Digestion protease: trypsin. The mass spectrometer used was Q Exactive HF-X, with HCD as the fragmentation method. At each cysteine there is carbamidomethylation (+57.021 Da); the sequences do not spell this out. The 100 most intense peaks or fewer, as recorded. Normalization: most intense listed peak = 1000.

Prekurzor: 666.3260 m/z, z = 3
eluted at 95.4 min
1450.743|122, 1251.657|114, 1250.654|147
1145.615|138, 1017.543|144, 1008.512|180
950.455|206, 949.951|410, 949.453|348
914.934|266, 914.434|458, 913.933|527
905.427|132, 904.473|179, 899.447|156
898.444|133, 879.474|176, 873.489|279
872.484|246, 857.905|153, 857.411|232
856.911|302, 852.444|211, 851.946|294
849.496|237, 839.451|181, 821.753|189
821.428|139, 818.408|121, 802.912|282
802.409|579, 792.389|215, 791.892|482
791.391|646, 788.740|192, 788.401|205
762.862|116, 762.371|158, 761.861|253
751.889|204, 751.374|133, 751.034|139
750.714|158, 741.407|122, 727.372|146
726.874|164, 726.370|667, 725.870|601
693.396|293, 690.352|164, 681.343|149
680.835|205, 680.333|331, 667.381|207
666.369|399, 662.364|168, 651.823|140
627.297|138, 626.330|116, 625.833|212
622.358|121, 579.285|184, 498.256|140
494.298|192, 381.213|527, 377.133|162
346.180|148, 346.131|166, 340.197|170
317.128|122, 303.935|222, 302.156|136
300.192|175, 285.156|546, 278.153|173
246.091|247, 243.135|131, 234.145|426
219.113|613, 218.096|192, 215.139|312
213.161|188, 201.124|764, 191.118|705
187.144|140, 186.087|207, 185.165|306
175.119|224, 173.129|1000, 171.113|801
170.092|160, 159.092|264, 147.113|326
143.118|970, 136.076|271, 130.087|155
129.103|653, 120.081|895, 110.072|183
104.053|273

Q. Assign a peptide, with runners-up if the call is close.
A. VANMMAEGGKEWAQIFSK, 0.99

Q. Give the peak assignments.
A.
mz,ion
147.113,y1
234.145,y2
381.213,y3
494.298,y4
622.358,y5
693.396,y6
879.474,y7
1008.512,y8
1250.654,y11
625.833,y11^2
690.352,y12^2
1450.743,y13
725.870,y13^2
791.391,y14^2
856.911,y15^2
913.933,y16^2
949.453,y17^2
171.113,b2
285.156,b3
129.103,y1-H2O
130.087,y1-NH3
905.427,y16-NH3^2
143.118,a2
317.128,internal ANM
377.133,internal NMM
104.053,immonium M
120.081,immonium F
159.092,immonium W
626.330,y11^2 isotope
791.892,y14^2 isotope
792.389,y14^2 2nd isotope
857.411,y15^2 isotope
914.434,y16^2 isotope
914.934,y16^2 2nd isotope
949.951,y17^2 isotope
950.455,y17^2 2nd isotope
1251.657,y11 isotope
Likely co-fragmented peptide: SLVIELDKELYGPDNHLVEWHR (4+), giving y1 175.119, b2 201.124, b3 300.192, y3 498.256, y4 627.297, y5 726.370, y6 839.451